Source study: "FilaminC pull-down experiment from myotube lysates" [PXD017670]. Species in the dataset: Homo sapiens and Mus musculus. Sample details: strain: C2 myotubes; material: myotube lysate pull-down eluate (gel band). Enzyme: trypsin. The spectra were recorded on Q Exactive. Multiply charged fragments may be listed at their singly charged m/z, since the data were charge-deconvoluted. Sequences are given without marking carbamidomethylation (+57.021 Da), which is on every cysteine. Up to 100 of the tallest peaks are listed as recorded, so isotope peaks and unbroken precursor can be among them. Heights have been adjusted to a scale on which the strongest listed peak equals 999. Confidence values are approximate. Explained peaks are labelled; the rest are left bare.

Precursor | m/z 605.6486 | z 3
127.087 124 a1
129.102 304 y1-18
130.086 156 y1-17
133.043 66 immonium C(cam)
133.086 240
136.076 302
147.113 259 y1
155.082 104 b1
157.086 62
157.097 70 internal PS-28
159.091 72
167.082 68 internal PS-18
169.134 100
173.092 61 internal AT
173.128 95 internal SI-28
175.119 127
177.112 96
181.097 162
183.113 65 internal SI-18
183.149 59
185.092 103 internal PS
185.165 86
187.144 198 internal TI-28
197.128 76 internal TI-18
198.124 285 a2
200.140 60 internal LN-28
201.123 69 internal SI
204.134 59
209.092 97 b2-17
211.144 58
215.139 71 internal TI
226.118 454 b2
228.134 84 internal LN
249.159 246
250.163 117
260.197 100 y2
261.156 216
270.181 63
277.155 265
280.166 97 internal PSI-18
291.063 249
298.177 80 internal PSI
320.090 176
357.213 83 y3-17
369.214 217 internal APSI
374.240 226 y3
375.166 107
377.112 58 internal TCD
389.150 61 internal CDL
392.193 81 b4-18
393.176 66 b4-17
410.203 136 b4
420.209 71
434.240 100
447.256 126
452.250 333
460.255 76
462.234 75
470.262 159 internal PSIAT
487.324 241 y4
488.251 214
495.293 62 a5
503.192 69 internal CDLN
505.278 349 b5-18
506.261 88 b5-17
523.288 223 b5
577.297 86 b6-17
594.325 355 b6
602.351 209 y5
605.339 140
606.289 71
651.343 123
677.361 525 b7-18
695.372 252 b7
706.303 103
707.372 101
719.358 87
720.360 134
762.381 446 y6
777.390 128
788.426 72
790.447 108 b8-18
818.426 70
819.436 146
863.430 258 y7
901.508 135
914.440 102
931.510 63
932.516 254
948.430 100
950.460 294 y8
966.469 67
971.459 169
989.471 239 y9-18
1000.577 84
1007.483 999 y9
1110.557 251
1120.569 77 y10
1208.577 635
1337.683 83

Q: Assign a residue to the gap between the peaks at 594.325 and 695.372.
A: It works out to 101.047, which fits threonine (T) (residue mass 101.048).

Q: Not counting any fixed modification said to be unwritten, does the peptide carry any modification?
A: Yes (an acetaldehyde adduct on the N-terminus).

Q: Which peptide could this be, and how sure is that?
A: (+26)-QAPSIATIGSTCDLNLK
Confidence: probable

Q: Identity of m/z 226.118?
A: m/z 226.118: b2, the first 2 residues (QA), charge 1+.

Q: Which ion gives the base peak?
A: The ion observed at m/z 1007.483 is y9. It represents the last 9 residues (GSTCDLNLK), charge 1+.

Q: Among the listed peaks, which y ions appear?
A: y1, y2, y3, y4, y5, y6, y7, y8, y9 and y10.